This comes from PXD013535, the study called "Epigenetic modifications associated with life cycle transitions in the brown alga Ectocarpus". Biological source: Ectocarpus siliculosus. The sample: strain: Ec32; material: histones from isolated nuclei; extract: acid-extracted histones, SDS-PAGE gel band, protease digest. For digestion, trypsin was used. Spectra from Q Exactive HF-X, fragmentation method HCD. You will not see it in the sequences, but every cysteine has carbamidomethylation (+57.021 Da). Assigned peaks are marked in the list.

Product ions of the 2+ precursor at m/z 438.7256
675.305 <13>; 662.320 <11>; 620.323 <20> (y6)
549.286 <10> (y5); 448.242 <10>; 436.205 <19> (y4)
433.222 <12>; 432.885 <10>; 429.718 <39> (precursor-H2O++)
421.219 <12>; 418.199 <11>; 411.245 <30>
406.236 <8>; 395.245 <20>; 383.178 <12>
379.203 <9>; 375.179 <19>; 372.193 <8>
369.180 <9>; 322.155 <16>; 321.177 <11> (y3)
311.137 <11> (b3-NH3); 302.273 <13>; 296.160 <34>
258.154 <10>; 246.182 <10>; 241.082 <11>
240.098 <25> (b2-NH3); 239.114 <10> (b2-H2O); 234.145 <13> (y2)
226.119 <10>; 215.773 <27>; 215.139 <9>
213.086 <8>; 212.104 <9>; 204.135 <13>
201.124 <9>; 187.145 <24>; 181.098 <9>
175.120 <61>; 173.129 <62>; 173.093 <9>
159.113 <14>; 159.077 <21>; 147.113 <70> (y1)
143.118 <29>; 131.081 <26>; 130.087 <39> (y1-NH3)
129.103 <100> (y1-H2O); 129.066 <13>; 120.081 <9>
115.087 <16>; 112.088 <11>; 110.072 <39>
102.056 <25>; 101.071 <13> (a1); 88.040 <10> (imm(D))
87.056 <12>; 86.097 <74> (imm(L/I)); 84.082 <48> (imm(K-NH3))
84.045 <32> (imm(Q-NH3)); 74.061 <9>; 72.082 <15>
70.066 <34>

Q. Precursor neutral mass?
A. 875.437 Da [(m/z − 1.00728) × 2].

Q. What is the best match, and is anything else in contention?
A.
1) QQALDSSK [0.99]

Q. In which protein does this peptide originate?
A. Coiled-coil domain-containing protein 12 (Esi_0030_0165, D8LKM1), residues 37 to 44.